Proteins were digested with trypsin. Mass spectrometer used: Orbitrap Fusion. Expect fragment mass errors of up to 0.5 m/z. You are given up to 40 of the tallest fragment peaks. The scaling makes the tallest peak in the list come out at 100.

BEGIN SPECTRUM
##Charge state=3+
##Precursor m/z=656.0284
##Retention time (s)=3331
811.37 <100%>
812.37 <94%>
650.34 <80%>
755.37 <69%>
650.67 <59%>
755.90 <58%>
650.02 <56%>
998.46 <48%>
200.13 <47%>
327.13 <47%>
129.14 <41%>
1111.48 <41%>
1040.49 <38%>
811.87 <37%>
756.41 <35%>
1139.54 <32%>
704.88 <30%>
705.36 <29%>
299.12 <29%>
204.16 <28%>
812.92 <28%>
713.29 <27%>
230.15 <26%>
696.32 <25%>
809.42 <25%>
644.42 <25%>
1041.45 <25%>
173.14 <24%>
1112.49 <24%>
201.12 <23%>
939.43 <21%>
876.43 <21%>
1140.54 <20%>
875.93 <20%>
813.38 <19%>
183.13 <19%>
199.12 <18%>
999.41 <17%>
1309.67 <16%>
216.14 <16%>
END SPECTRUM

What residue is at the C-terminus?
K = lysine.

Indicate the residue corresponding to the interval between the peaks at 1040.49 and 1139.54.
The separation is 99.05, consistent with valine (V) at residue mass 99.07.

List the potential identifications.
{"QSGALTVGIVTKPFSFEGK": "high"}

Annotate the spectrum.
204.16 → y2
811.37 → y7
939.43 → y8
1040.49 → y9
1139.54 → y10
1309.67 → y12
704.88 → y13^2+
755.37 → y14^2+
811.87 → y15^2+
876.43 → y17^2+
216.14 → b2
129.14 → y1-H2O
199.12 → b2-NH3
327.13 → b4-NH3
809.42 → b9-H2O
696.32 → b8-H2O or y6-H2O
650.34 → prec-H2O^3+
1041.45 → y9 isotope
1140.54 → y10 isotope

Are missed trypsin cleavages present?
Missed sites: 0.